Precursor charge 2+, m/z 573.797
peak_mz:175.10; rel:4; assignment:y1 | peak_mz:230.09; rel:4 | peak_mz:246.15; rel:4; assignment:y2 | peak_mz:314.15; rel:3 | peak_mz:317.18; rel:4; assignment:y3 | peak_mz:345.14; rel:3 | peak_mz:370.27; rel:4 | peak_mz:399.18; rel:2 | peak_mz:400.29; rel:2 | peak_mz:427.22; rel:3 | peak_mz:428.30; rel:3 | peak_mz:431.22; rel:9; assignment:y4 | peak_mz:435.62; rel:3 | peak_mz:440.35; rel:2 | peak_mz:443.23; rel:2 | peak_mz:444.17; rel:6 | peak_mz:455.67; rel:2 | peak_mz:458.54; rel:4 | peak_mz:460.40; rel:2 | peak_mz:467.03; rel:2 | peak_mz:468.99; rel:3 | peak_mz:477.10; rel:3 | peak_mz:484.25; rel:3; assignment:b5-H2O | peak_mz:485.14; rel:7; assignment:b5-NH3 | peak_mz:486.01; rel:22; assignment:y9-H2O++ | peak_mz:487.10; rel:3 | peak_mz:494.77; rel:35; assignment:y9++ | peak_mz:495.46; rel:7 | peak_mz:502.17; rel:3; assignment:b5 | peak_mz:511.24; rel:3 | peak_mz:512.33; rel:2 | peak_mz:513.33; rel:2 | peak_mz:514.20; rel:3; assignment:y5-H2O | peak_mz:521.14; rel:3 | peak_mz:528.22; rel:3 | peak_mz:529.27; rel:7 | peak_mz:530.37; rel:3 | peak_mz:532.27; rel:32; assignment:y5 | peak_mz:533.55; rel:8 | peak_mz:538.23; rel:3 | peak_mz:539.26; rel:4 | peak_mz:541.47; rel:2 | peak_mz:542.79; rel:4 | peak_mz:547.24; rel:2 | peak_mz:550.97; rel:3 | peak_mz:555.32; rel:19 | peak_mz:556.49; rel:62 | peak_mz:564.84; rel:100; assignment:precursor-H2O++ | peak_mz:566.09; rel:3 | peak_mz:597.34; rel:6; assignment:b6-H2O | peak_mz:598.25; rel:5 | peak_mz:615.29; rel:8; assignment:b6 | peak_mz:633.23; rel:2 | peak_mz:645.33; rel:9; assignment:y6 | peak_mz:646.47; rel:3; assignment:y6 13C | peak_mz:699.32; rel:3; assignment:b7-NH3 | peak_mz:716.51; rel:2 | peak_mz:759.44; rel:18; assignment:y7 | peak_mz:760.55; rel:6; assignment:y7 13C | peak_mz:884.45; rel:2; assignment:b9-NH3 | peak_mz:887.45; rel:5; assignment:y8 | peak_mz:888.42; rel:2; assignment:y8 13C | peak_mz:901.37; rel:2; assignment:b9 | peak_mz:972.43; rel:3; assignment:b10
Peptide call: SATQNLTNAAR (0.99)
Backbone bonds with an ion: 9 of 10
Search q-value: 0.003
Observed mass: 1145.579 Da

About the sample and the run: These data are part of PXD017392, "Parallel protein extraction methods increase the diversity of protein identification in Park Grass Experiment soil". The study tests whether combining two parallel protein extraction methods, a heat/thaw/phenol/chloroform method and a surfactant-based method, increases the diversity of proteins identified from grassland soil with a well-sequenced metagenome. Soil from a control plot was extracted, and label-free LC-MS/MS was searched against a metagenome-derived database. Recorded for this sample: organism: uncultivated soil bacteria; material: soil (bacterial protein); setting: grassland soil, untreated control area, 5-10 cm depth. The sample was digested using trypsin. The instrument used was LTQ Orbitrap. Fragment m/z values are accurate only to about 0.5.